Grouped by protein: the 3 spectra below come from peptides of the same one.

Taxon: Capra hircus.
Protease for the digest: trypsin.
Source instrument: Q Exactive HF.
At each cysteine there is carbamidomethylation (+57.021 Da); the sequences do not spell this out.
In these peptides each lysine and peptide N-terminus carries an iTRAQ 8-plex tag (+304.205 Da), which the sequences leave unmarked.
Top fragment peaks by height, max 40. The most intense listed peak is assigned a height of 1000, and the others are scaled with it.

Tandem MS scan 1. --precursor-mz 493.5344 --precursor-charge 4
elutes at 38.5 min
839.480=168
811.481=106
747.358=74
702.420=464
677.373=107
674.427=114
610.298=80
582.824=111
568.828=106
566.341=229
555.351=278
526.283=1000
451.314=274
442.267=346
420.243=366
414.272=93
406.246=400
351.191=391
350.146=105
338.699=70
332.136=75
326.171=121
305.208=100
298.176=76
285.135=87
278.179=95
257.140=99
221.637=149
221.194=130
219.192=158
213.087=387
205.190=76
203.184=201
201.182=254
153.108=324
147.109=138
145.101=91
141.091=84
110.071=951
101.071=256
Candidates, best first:
- HLFHPDLLQDK (very high, 99%)
Explained peaks:
101.071,imm. Q
110.071,imm. H
213.087,internal PD
221.637,b1++
257.140,internal FH-CO
278.179,b2++
285.135,internal FH
305.208,cleaved tag
326.171,internal PDL
338.699,y3-H2O++
350.146,internal HPD
351.191,b6+++
414.272,a1
420.243,b4++
442.267,b1
451.314,y1
526.283,b6++
555.351,b2
566.341,y2
582.824,b7++
674.427,a3
677.373,y3-NH3
702.420,b3
811.481,a4
839.480,b4

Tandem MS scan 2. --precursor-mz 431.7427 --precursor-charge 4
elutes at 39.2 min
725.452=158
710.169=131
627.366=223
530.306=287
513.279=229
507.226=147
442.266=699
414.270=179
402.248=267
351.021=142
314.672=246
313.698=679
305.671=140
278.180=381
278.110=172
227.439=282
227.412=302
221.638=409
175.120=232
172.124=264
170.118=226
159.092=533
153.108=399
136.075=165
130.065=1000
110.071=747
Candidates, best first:
- HLAVEWGPQNIR (very high, 99%)
Explained peaks:
110.071,imm. H
159.092,imm. W
175.120,y1
221.638,b1++
278.180,b2++
305.671,y5-NH3++
313.698,b3++
402.248,y3
414.270,a1
442.266,b1
513.279,y4-NH3
530.306,y4
627.366,y5
725.452,b4

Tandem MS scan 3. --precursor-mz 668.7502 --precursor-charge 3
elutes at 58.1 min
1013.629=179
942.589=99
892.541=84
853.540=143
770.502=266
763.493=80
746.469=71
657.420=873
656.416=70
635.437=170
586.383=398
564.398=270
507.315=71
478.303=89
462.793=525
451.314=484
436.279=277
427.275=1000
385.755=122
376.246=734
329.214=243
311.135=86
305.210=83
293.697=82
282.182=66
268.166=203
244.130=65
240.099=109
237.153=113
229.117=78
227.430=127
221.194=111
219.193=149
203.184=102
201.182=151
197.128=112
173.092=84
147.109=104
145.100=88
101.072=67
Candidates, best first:
- APLAITAAVEQALK (very high, 99%)
Explained peaks:
101.072,imm. Q
173.092,internal TA
229.117,internal VE
244.130,internal TAA
282.182,internal PLA
305.210,cleaved tag
376.246,b1
451.314,y1
564.398,y2
586.383,b3
635.437,y3
657.420,b4
746.469,y4-NH3
763.493,y4
770.502,b5
853.540,b6-H2O
892.541,y5
942.589,b7
1013.629,b8

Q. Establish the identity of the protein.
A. Peroxisomal 2,4-dienoyl-CoA reductase [(3E)-enoyl-CoA-producing] (DECR2, A0A8C2XV98).

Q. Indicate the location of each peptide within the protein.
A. HLFHPDLLQDK (19-29), APLAITAAVEQALK (89-102), HLAVEWGPQNIR (191-202).

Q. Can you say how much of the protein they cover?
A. A total of 37 of 415 residues (9%).